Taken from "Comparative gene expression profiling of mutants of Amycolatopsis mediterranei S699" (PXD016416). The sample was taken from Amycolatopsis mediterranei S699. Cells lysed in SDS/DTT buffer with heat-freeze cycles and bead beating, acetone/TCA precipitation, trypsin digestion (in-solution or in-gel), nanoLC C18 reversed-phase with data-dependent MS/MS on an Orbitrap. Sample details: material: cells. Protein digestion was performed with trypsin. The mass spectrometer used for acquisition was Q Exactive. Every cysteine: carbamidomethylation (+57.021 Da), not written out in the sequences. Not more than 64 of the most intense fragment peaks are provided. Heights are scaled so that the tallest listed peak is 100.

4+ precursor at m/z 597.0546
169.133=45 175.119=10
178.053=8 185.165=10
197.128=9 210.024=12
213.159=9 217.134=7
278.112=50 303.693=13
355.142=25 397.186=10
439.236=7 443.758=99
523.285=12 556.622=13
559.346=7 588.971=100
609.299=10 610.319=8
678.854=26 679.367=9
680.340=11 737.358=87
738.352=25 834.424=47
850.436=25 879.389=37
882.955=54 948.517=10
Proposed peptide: GGYFPVPPVDHFADLRDDIVR - fairly high, 90%
Explained intensity: 58% | Backbone bonds with an ion: 7 of 20 | Protein match: Glutamine synthetase (RAM_06235, A0A9R0NSC7) | Location: 180-200 | Precursor neutral mass: 2384.189 Da | Stretches of unproven order: G1-Y3, F4-V6, P8-D10, F12-D14, L15-V20
Fragment annotation: 175.12 -> y1+ | 443.76 -> y7++ | 610.32 -> y10++ | 678.85 -> y11++ | 834.42 -> y14++ | 556.62 -> y14+++ | 882.96 -> y15++ | 588.97 -> y15+++ | 278.11 -> b3+ | 169.13 -> PV-CO internal | 197.13 -> PV internal
Apparently also in the isolation window: VLVAQGGTVLLGAADTFR/3 at m/z 596.67, with 213.16 -> b2+ | 609.30 -> y5+ | 680.34 -> y6+ | 737.36 -> y7+ | 850.44 -> y8+